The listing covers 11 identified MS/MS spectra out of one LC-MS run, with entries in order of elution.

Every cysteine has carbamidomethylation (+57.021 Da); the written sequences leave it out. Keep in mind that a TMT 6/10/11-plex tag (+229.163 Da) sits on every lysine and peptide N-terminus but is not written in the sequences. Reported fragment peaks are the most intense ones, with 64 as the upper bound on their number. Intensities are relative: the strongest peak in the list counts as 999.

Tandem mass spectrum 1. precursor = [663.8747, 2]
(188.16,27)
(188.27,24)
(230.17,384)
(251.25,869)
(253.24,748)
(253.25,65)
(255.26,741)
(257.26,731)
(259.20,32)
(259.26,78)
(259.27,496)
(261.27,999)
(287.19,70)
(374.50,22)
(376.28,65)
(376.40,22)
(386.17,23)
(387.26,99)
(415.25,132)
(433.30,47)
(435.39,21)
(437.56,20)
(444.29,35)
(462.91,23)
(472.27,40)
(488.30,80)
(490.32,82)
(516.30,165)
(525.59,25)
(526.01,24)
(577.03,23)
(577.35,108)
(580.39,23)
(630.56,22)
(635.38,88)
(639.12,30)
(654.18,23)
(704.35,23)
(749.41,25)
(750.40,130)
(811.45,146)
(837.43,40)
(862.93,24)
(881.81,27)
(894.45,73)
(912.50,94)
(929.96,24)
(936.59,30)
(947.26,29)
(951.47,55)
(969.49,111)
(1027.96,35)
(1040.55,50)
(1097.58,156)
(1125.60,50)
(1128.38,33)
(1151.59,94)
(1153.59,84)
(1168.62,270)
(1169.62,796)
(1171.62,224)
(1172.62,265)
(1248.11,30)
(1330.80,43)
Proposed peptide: GQTFSSGGK
Reliability: very high
Mods: only the fixed ones
Bond coverage: 7 of 8
Taxon: Mytilus galloprovincialis
Order not shown by the fragments: F4-S5
Marked peaks:
(188.16,27) ?
(188.27,24) ?
(230.17,384) cleaved tag
(251.25,869) ?
(253.24,748) ?
(253.25,65) ?
(255.26,741) ?
(257.26,731) ?
(259.20,32) a_1
(259.26,78) ?
(259.27,496) ?
(261.27,999) ?
(287.19,70) b_1
(374.50,22) ?
(376.28,65) y_1
(376.40,22) ?
(386.17,23) ?
(387.26,99) a_2
(415.25,132) b_2
(433.30,47) y_2
(435.39,21) ?
(437.56,20) ?
(444.29,35) ?
(462.91,23) ?
(472.27,40) ?
(488.30,80) a_3
(490.32,82) y_3
(516.30,165) b_3
(525.59,25) ?
(526.01,24) ?
(577.03,23) ?
(577.35,108) y_4
(580.39,23) ?
(630.56,22) ?
(635.38,88) ?
(639.12,30) ?
(654.18,23) ?
(704.35,23) ?
(749.41,25) ?
(750.40,130) b_5
(811.45,146) y_6
(837.43,40) b_6
(862.93,24) ?
(881.81,27) ?
(894.45,73) b_7
(912.50,94) y_7
(929.96,24) ?
(936.59,30) ?
(947.26,29) ?
(951.47,55) b_8
(969.49,111) ?
(1027.96,35) ?
(1040.55,50) ?
(1097.58,156) ?
(1125.60,50) ?
(1128.38,33) ?
(1151.59,94) ?
(1153.59,84) ?
(1168.62,270) ?
(1169.62,796) ?
(1171.62,224) ?
(1172.62,265) ?
(1248.11,30) ?
(1330.80,43) ?

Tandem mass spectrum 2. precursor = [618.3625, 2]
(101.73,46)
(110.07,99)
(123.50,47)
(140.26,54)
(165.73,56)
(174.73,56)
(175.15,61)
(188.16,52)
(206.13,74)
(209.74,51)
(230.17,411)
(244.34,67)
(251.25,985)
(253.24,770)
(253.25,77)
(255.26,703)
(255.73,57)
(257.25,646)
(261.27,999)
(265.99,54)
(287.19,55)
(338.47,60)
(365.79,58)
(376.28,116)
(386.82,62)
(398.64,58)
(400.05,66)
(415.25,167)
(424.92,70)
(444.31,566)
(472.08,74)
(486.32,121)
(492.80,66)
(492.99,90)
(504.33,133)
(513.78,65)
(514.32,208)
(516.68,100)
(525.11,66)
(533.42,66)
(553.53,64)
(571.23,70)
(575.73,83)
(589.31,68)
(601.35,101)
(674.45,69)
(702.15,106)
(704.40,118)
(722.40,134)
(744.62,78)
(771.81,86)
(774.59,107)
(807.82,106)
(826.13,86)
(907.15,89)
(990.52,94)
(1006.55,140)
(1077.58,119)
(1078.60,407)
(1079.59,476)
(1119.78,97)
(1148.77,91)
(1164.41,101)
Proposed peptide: GQVSMQK
Reliability: high
Mods: only the fixed ones
Bond coverage: 6 of 6
Taxon: Mytilus galloprovincialis
Order not shown by the fragments: none
Marked peaks:
(101.73,46) ?
(110.07,99) ?
(123.50,47) ?
(140.26,54) ?
(165.73,56) ?
(174.73,56) ?
(175.15,61) ?
(188.16,52) ?
(206.13,74) ?
(209.74,51) ?
(230.17,411) cleaved tag
(244.34,67) ?
(251.25,985) ?
(253.24,770) ?
(253.25,77) ?
(255.26,703) ?
(255.73,57) ?
(257.25,646) ?
(261.27,999) ?
(265.99,54) ?
(287.19,55) b_1
(338.47,60) ?
(365.79,58) ?
(376.28,116) y_1
(386.82,62) ?
(398.64,58) ?
(400.05,66) ?
(415.25,167) b_2
(424.92,70) ?
(444.31,566) ?
(472.08,74) ?
(486.32,121) a_3
(492.80,66) ?
(492.99,90) ?
(504.33,133) y_2
(513.78,65) ?
(514.32,208) b_3
(516.68,100) ?
(525.11,66) ?
(533.42,66) ?
(553.53,64) ?
(571.23,70) ?
(575.73,83) ?
(589.31,68) ?
(601.35,101) b_4
(674.45,69) ?
(702.15,106) ?
(704.40,118) y_4-H2O
(722.40,134) y_4
(744.62,78) ?
(771.81,86) ?
(774.59,107) ?
(807.82,106) ?
(826.13,86) ?
(907.15,89) ?
(990.52,94) ?
(1006.55,140) ?
(1077.58,119) ?
(1078.60,407) ?
(1079.59,476) ?
(1119.78,97) ?
(1148.77,91) ?
(1164.41,101) ?

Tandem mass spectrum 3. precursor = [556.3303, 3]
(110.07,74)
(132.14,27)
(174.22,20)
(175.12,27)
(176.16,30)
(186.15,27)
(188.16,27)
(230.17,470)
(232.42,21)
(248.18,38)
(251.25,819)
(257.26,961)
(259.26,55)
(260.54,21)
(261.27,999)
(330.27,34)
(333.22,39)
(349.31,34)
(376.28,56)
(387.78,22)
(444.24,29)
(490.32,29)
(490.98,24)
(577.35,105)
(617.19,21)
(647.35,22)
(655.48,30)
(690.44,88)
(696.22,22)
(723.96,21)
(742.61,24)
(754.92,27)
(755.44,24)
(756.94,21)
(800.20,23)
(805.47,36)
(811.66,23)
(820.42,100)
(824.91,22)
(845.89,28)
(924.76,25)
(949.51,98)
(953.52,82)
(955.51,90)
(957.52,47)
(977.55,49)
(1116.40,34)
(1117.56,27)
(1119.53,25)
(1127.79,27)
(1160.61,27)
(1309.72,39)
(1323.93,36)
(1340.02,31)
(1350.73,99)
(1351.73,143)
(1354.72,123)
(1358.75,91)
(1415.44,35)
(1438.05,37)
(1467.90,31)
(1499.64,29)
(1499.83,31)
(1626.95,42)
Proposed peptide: MKGSDISNK
Reliability: high
Mods: only the fixed ones
Bond coverage: 6 of 8
Taxon: Mytilus galloprovincialis
Order not shown by the fragments: M1-K2, G3-S4
Marked peaks:
(110.07,74) ?
(132.14,27) ?
(174.22,20) ?
(175.12,27) ?
(176.16,30) ?
(186.15,27) ?
(188.16,27) ?
(230.17,470) cleaved tag
(232.42,21) ?
(248.18,38) ?
(251.25,819) ?
(257.26,961) ?
(259.26,55) ?
(260.54,21) ?
(261.27,999) ?
(330.27,34) ?
(333.22,39) a_1
(349.31,34) ?
(376.28,56) y_1
(387.78,22) ?
(444.24,29) ?
(490.32,29) y_2
(490.98,24) ?
(577.35,105) y_3
(617.19,21) ?
(647.35,22) ?
(655.48,30) ?
(690.44,88) y_4
(696.22,22) ?
(723.96,21) ?
(742.61,24) ?
(754.92,27) ?
(755.44,24) ?
(756.94,21) ?
(800.20,23) ?
(805.47,36) y_5
(811.66,23) ?
(820.42,100) ?
(824.91,22) ?
(845.89,28) ?
(924.76,25) ?
(949.51,98) y_7
(953.52,82) ?
(955.51,90) ?
(957.52,47) ?
(977.55,49) b_5
(1116.40,34) ?
(1117.56,27) ?
(1119.53,25) ?
(1127.79,27) ?
(1160.61,27) ?
(1309.72,39) ?
(1323.93,36) ?
(1340.02,31) ?
(1350.73,99) ?
(1351.73,143) ?
(1354.72,123) ?
(1358.75,91) ?
(1415.44,35) ?
(1438.05,37) ?
(1467.90,31) ?
(1499.64,29) ?
(1499.83,31) ?
(1626.95,42) ?

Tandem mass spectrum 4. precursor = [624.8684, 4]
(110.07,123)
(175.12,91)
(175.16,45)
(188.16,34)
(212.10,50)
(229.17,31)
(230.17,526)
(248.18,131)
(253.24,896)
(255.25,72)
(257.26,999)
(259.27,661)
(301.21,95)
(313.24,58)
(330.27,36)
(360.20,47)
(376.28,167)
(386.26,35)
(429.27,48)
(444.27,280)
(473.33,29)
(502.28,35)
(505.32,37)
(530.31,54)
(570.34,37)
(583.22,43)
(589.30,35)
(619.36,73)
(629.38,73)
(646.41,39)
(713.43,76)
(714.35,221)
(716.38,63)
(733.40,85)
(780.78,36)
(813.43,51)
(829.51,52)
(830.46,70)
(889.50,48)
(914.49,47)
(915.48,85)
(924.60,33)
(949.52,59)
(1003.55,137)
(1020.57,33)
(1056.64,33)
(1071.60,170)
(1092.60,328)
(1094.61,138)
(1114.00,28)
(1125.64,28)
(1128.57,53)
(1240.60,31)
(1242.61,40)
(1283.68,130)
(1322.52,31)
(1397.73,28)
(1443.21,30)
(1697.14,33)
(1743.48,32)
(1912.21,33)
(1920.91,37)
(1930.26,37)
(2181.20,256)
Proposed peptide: AQTVKINPDKPQENAR
Reliability: high
Mods: only the fixed ones
Bond coverage: 10 of 15
Taxon: Mytilus galloprovincialis
Order not shown by the fragments: K5-I6, P8-D9, P11-E13, N14-A15
Marked peaks:
(110.07,123) ?
(175.12,91) y_1
(175.16,45) ?
(188.16,34) ?
(212.10,50) ?
(229.17,31) ?
(230.17,526) cleaved tag
(248.18,131) ?
(253.24,896) ?
(255.25,72) ?
(257.26,999) ?
(259.27,661) ?
(301.21,95) b_1
(313.24,58) ?
(330.27,36) ?
(360.20,47) y_3
(376.28,167) ?
(386.26,35) ?
(429.27,48) b_2
(444.27,280) ?
(473.33,29) ?
(502.28,35) ?
(505.32,37) ?
(530.31,54) b_3
(570.34,37) ?
(583.22,43) ?
(589.30,35) ?
(619.36,73) ?
(629.38,73) b_4
(646.41,39) ?
(713.43,76) b_9^2
(714.35,221) y_6
(716.38,63) ?
(733.40,85) ?
(780.78,36) ?
(813.43,51) ?
(829.51,52) ?
(830.46,70) ?
(889.50,48) ?
(914.49,47) ?
(915.48,85) ?
(924.60,33) ?
(949.52,59) ?
(1003.55,137) ?
(1020.57,33) ?
(1056.64,33) ?
(1071.60,170) y_7
(1092.60,328) ?
(1094.61,138) ?
(1114.00,28) ?
(1125.64,28) ?
(1128.57,53) ?
(1240.60,31) ?
(1242.61,40) ?
(1283.68,130) y_9
(1322.52,31) ?
(1397.73,28) y_10
(1443.21,30) ?
(1697.14,33) ?
(1743.48,32) ?
(1912.21,33) ?
(1920.91,37) ?
(1930.26,37) ?
(2181.20,256) ?

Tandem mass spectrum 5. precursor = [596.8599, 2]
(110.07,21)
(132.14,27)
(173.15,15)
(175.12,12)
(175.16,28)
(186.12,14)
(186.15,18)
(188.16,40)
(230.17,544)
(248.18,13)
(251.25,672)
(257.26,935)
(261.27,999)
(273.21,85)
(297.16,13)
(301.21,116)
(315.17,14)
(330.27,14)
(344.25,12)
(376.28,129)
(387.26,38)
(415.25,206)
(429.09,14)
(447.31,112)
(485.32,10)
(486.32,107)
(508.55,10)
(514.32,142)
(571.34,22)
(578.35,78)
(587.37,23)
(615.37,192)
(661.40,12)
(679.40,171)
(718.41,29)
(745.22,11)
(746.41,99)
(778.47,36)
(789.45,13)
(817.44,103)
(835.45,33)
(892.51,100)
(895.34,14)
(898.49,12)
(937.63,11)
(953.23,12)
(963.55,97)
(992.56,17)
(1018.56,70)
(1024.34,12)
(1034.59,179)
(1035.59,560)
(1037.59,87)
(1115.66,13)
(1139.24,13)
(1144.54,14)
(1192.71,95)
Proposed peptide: ANVTMAK
Reliability: very high
Mods: only the fixed ones
Bond coverage: 6 of 6
Taxon: Mytilus galloprovincialis
Order not shown by the fragments: none
Marked peaks:
(110.07,21) ?
(132.14,27) ?
(173.15,15) ?
(175.12,12) ?
(175.16,28) ?
(186.12,14) ?
(186.15,18) ?
(188.16,40) ?
(230.17,544) cleaved tag
(248.18,13) ?
(251.25,672) ?
(257.26,935) ?
(261.27,999) ?
(273.21,85) a_1
(297.16,13) int NVT-H2O
(301.21,116) b_1
(315.17,14) int NVT
(330.27,14) ?
(344.25,12) ?
(376.28,129) y_1
(387.26,38) a_2
(415.25,206) b_2
(429.09,14) ?
(447.31,112) y_2
(485.32,10) ?
(486.32,107) a_3
(508.55,10) ?
(514.32,142) b_3
(571.34,22) ?
(578.35,78) y_3
(587.37,23) a_4
(615.37,192) b_4
(661.40,12) ?
(679.40,171) y_4
(718.41,29) a_5
(745.22,11) ?
(746.41,99) b_5
(778.47,36) y_5
(789.45,13) a_6
(817.44,103) b_6
(835.45,33) ?
(892.51,100) y_6
(895.34,14) ?
(898.49,12) ?
(937.63,11) ?
(953.23,12) ?
(963.55,97) ?
(992.56,17) ?
(1018.56,70) ?
(1024.34,12) ?
(1034.59,179) ?
(1035.59,560) ?
(1037.59,87) ?
(1115.66,13) ?
(1139.24,13) ?
(1144.54,14) ?
(1192.71,95) parent

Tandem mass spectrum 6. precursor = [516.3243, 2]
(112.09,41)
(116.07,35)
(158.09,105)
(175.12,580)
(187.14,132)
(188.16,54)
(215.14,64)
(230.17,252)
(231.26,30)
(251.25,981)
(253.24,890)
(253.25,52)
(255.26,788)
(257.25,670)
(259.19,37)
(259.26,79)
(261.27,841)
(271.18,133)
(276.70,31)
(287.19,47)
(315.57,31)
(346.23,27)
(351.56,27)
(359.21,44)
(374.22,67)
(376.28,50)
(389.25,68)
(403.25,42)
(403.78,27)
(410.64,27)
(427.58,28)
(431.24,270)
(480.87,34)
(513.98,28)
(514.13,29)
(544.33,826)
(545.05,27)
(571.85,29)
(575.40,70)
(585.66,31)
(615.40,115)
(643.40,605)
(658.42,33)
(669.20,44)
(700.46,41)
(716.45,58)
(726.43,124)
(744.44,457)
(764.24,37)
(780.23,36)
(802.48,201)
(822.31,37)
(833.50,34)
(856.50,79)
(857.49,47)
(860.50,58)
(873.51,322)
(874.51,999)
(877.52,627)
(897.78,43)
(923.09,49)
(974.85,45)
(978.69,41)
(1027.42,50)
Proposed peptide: GSGLVTLR
Reliability: very high
Mods: only the fixed ones
Bond coverage: 7 of 7
Taxon: Mytilus galloprovincialis
Order not shown by the fragments: none
Marked peaks:
(112.09,41) immonium R-NH3
(116.07,35) ?
(158.09,105) y_1-NH3
(175.12,580) y_1
(187.14,132) ?
(188.16,54) ?
(215.14,64) ?
(230.17,252) cleaved tag
(231.26,30) ?
(251.25,981) ?
(253.24,890) ?
(253.25,52) ?
(255.26,788) ?
(257.25,670) ?
(259.19,37) a_1
(259.26,79) ?
(261.27,841) ?
(271.18,133) y_2-NH3
(276.70,31) ?
(287.19,47) b_1
(315.57,31) ?
(346.23,27) a_2
(351.56,27) ?
(359.21,44) ?
(374.22,67) b_2
(376.28,50) ?
(389.25,68) y_3
(403.25,42) a_3
(403.78,27) ?
(410.64,27) ?
(427.58,28) ?
(431.24,270) b_3
(480.87,34) ?
(513.98,28) ?
(514.13,29) ?
(544.33,826) b_4
(545.05,27) ?
(571.85,29) ?
(575.40,70) ?
(585.66,31) ?
(615.40,115) a_5
(643.40,605) b_5
(658.42,33) y_6
(669.20,44) ?
(700.46,41) ?
(716.45,58) a_6
(726.43,124) b_6-H2O
(744.44,457) b_6
(764.24,37) ?
(780.23,36) ?
(802.48,201) ?
(822.31,37) ?
(833.50,34) ?
(856.50,79) ?
(857.49,47) ?
(860.50,58) ?
(873.51,322) ?
(874.51,999) ?
(877.52,627) ?
(897.78,43) ?
(923.09,49) ?
(974.85,45) ?
(978.69,41) ?
(1027.42,50) ?

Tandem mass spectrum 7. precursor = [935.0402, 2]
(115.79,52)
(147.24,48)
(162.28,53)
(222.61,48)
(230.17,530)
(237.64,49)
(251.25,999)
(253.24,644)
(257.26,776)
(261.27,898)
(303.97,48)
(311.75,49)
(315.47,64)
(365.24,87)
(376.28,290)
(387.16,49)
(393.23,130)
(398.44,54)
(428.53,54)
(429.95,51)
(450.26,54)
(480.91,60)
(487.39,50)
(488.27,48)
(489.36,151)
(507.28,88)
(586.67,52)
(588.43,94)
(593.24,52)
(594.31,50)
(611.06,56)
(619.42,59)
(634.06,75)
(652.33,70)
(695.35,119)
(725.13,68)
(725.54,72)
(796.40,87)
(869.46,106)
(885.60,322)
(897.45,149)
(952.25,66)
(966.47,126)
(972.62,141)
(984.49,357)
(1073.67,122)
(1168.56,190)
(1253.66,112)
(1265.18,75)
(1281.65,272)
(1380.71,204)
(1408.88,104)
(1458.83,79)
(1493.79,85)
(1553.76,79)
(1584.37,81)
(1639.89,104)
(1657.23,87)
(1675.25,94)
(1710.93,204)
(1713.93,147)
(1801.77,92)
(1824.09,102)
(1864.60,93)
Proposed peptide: YGGSTTTSPSLVIK
Reliability: very high
Mods: only the fixed ones
Bond coverage: 12 of 13
Taxon: Mytilus galloprovincialis
Order not shown by the fragments: P9-S10
Marked peaks:
(115.79,52) ?
(147.24,48) ?
(162.28,53) ?
(222.61,48) ?
(230.17,530) cleaved tag
(237.64,49) ?
(251.25,999) ?
(253.24,644) ?
(257.26,776) ?
(261.27,898) ?
(303.97,48) ?
(311.75,49) ?
(315.47,64) ?
(365.24,87) a_1
(376.28,290) y_1
(387.16,49) ?
(393.23,130) b_1
(398.44,54) ?
(428.53,54) ?
(429.95,51) ?
(450.26,54) b_2
(480.91,60) ?
(487.39,50) ?
(488.27,48) ?
(489.36,151) y_2
(507.28,88) b_3
(586.67,52) ?
(588.43,94) y_3
(593.24,52) ?
(594.31,50) b_4
(611.06,56) ?
(619.42,59) ?
(634.06,75) ?
(652.33,70) ?
(695.35,119) b_5
(725.13,68) ?
(725.54,72) ?
(796.40,87) b_6
(869.46,106) a_7
(885.60,322) y_6
(897.45,149) b_7
(952.25,66) ?
(966.47,126) b_8-H2O
(972.62,141) y_7
(984.49,357) b_8
(1073.67,122) y_8
(1168.56,190) b_10
(1253.66,112) a_11
(1265.18,75) ?
(1281.65,272) b_11
(1380.71,204) b_12
(1408.88,104) ?
(1458.83,79) y_13-H2O
(1493.79,85) b_13
(1553.76,79) ?
(1584.37,81) ?
(1639.89,104) ?
(1657.23,87) ?
(1675.25,94) ?
(1710.93,204) ?
(1713.93,147) ?
(1801.77,92) ?
(1824.09,102) ?
(1864.60,93) ?

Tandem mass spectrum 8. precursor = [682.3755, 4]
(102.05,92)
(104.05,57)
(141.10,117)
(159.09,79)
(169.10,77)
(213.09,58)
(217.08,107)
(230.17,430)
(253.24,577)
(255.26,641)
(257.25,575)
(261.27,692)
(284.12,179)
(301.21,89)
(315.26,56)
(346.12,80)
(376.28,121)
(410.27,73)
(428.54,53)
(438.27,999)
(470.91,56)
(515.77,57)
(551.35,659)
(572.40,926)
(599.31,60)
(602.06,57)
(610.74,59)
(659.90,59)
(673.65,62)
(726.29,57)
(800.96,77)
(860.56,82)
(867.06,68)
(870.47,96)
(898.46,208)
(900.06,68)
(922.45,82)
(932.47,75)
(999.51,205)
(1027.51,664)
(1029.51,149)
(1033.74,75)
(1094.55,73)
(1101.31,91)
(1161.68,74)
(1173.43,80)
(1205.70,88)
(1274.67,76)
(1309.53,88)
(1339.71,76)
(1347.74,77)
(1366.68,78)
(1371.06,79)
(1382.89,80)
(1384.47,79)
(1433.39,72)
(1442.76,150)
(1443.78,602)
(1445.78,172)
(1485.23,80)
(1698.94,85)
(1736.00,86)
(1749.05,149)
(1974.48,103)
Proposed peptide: AHLMSEEVPADWDSKPVK
Reliability: high
Mods: only the fixed ones
Bond coverage: 8 of 17
Order not shown by the fragments: M4-E6, P9-K15, P16-V17
Marked peaks:
(102.05,92) immonium E
(104.05,57) immonium M
(141.10,117) ?
(159.09,79) immonium W
(169.10,77) ?
(213.09,58) ?
(217.08,107) ?
(230.17,430) cleaved tag
(253.24,577) ?
(255.26,641) ?
(257.25,575) ?
(261.27,692) ?
(284.12,179) int PAD
(301.21,89) b_1
(315.26,56) ?
(346.12,80) int SEE
(376.28,121) y_1
(410.27,73) a_2
(428.54,53) ?
(438.27,999) b_2
(470.91,56) ?
(515.77,57) ?
(551.35,659) b_3
(572.40,926) y_3
(599.31,60) ?
(602.06,57) ?
(610.74,59) ?
(659.90,59) ?
(673.65,62) ?
(726.29,57) ?
(800.96,77) y_10^2
(860.56,82) ?
(867.06,68) ?
(870.47,96) a_6
(898.46,208) b_6
(900.06,68) ?
(922.45,82) ?
(932.47,75) ?
(999.51,205) a_7
(1027.51,664) b_7
(1029.51,149) ?
(1033.74,75) ?
(1094.55,73) ?
(1101.31,91) ?
(1161.68,74) ?
(1173.43,80) ?
(1205.70,88) ?
(1274.67,76) ?
(1309.53,88) ?
(1339.71,76) ?
(1347.74,77) ?
(1366.68,78) ?
(1371.06,79) ?
(1382.89,80) ?
(1384.47,79) ?
(1433.39,72) ?
(1442.76,150) ?
(1443.78,602) ?
(1445.78,172) ?
(1485.23,80) ?
(1698.94,85) ?
(1736.00,86) ?
(1749.05,149) ?
(1974.48,103) ?

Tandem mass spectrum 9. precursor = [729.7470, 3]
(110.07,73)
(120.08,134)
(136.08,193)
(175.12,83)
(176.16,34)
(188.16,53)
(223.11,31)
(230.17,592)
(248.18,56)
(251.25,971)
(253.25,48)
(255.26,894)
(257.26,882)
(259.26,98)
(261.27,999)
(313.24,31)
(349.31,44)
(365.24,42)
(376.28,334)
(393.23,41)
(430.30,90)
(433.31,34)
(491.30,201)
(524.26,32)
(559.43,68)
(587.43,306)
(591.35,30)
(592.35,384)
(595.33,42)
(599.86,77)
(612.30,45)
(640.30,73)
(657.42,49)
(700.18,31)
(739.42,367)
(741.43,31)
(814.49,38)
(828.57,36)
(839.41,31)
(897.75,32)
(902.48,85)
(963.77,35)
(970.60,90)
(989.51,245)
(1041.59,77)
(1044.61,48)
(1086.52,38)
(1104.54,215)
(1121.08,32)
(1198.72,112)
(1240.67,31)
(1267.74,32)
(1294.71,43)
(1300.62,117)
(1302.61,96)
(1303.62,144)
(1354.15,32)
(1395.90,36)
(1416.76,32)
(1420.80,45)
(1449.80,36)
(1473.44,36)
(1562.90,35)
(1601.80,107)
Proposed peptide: KPTANLDSYFTDK
Reliability: very high
Mods: only the fixed ones
Bond coverage: 9 of 12
Taxon: Mytilus galloprovincialis
Order not shown by the fragments: P2-N5
Marked peaks:
(110.07,73) ?
(120.08,134) immonium F
(136.08,193) immonium Y
(175.12,83) ?
(176.16,34) ?
(188.16,53) ?
(223.11,31) ?
(230.17,592) cleaved tag
(248.18,56) ?
(251.25,971) ?
(253.25,48) ?
(255.26,894) ?
(257.26,882) ?
(259.26,98) ?
(261.27,999) ?
(313.24,31) ?
(349.31,44) ?
(365.24,42) ?
(376.28,334) y_1
(393.23,41) ?
(430.30,90) ?
(433.31,34) ?
(491.30,201) y_2
(524.26,32) ?
(559.43,68) a_1
(587.43,306) b_1
(591.35,30) b_7-NH3^2
(592.35,384) y_3
(595.33,42) ?
(599.86,77) b_7^2
(612.30,45) int PTANLD
(640.30,73) ?
(657.42,49) ?
(700.18,31) ?
(739.42,367) y_4
(741.43,31) ?
(814.49,38) ?
(828.57,36) ?
(839.41,31) ?
(897.75,32) ?
(902.48,85) y_5
(963.77,35) ?
(970.60,90) b_5
(989.51,245) y_6
(1041.59,77) ?
(1044.61,48) ?
(1086.52,38) y_7-H2O
(1104.54,215) y_7
(1121.08,32) ?
(1198.72,112) b_7
(1240.67,31) ?
(1267.74,32) b_8-H2O
(1294.71,43) ?
(1300.62,117) ?
(1302.61,96) ?
(1303.62,144) ?
(1354.15,32) ?
(1395.90,36) ?
(1416.76,32) ?
(1420.80,45) ?
(1449.80,36) ?
(1473.44,36) ?
(1562.90,35) ?
(1601.80,107) ?

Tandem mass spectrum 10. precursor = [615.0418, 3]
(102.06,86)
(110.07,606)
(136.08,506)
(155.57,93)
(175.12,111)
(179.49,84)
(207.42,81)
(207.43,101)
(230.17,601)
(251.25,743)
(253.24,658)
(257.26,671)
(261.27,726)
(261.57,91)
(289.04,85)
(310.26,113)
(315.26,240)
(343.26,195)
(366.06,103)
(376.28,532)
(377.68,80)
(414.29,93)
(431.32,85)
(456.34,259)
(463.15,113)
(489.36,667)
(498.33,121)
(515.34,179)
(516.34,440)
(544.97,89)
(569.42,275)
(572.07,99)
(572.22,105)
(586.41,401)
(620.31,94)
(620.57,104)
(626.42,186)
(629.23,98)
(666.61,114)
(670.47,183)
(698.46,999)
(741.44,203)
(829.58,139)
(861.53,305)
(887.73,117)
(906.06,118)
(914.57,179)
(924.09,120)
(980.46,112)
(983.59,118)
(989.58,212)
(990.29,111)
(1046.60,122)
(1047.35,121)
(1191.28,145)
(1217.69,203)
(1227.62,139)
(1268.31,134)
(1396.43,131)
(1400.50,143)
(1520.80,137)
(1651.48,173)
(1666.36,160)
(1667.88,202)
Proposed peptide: ILLEYQLDHLK
Reliability: very high
Mods: only the fixed ones
Bond coverage: 10 of 10
Order not shown by the fragments: none
Marked peaks:
(102.06,86) immonium E
(110.07,606) immonium H
(136.08,506) immonium Y
(155.57,93) ?
(175.12,111) ?
(179.49,84) ?
(207.42,81) ?
(207.43,101) ?
(230.17,601) cleaved tag
(251.25,743) ?
(253.24,658) ?
(257.26,671) ?
(261.27,726) ?
(261.57,91) ?
(289.04,85) ?
(310.26,113) ?
(315.26,240) a_1
(343.26,195) b_1
(366.06,103) ?
(376.28,532) y_1
(377.68,80) ?
(414.29,93) ?
(431.32,85) ?
(456.34,259) b_2
(463.15,113) ?
(489.36,667) y_2
(498.33,121) ?
(515.34,179) ?
(516.34,440) ?
(544.97,89) ?
(569.42,275) b_3
(572.07,99) ?
(572.22,105) ?
(586.41,401) ?
(620.31,94) ?
(620.57,104) ?
(626.42,186) y_3
(629.23,98) ?
(666.61,114) ?
(670.47,183) a_4
(698.46,999) b_4
(741.44,203) y_4
(829.58,139) ?
(861.53,305) b_5
(887.73,117) ?
(906.06,118) ?
(914.57,179) ?
(924.09,120) ?
(980.46,112) ?
(983.59,118) ?
(989.58,212) b_6
(990.29,111) ?
(1046.60,122) ?
(1047.35,121) ?
(1191.28,145) ?
(1217.69,203) b_8
(1227.62,139) ?
(1268.31,134) ?
(1396.43,131) ?
(1400.50,143) ?
(1520.80,137) ?
(1651.48,173) ?
(1666.36,160) ?
(1667.88,202) ?

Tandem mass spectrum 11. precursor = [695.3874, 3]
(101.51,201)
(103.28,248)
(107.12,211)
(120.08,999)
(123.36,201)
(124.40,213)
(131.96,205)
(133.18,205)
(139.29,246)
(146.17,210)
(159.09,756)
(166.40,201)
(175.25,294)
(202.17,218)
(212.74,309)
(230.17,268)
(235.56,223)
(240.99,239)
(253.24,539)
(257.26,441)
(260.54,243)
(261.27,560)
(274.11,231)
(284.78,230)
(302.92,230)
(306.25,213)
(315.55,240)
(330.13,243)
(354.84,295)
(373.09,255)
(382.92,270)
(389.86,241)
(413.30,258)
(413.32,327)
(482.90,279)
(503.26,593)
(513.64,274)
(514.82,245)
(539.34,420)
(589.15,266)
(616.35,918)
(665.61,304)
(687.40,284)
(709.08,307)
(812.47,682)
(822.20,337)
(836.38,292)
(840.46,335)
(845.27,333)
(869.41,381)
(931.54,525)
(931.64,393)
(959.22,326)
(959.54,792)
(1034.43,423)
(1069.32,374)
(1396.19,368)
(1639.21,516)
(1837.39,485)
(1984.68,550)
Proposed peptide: GTDLPVFVWSDVYK
Reliability: high
Mods: only the fixed ones
Bond coverage: 6 of 13
Taxon: Mytilus galloprovincialis
Order not shown by the fragments: G1-D3, P5-V6, V8-W9, S10-V12, Y13-K14
Marked peaks:
(101.51,201) ?
(103.28,248) ?
(107.12,211) ?
(120.08,999) immonium F
(123.36,201) ?
(124.40,213) ?
(131.96,205) ?
(133.18,205) ?
(139.29,246) ?
(146.17,210) ?
(159.09,756) immonium W
(166.40,201) ?
(175.25,294) ?
(202.17,218) ?
(212.74,309) ?
(230.17,268) cleaved tag
(235.56,223) ?
(240.99,239) ?
(253.24,539) ?
(257.26,441) ?
(260.54,243) ?
(261.27,560) ?
(274.11,231) ?
(284.78,230) ?
(302.92,230) ?
(306.25,213) ?
(315.55,240) ?
(330.13,243) ?
(354.84,295) ?
(373.09,255) ?
(382.92,270) ?
(389.86,241) ?
(413.30,258) ?
(413.32,327) ?
(482.90,279) ?
(503.26,593) b_3
(513.64,274) ?
(514.82,245) ?
(539.34,420) y_2
(589.15,266) ?
(616.35,918) b_4
(665.61,304) ?
(687.40,284) ?
(709.08,307) ?
(812.47,682) b_6
(822.20,337) ?
(836.38,292) ?
(840.46,335) y_5
(845.27,333) ?
(869.41,381) ?
(931.54,525) a_7
(931.64,393) ?
(959.22,326) ?
(959.54,792) b_7
(1034.43,423) ?
(1069.32,374) ?
(1396.19,368) ?
(1639.21,516) ?
(1837.39,485) ?
(1984.68,550) ?

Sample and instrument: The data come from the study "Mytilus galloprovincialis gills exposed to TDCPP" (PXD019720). Sampled organism(s): Mytilus galloprovincialis. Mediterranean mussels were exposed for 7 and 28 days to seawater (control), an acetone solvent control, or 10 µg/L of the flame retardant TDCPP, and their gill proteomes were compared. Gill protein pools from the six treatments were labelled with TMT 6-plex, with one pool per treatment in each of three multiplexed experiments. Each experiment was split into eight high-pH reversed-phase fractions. Protease: trypsin. Tandem mass spectra were obtained on LTQ Orbitrap Elite.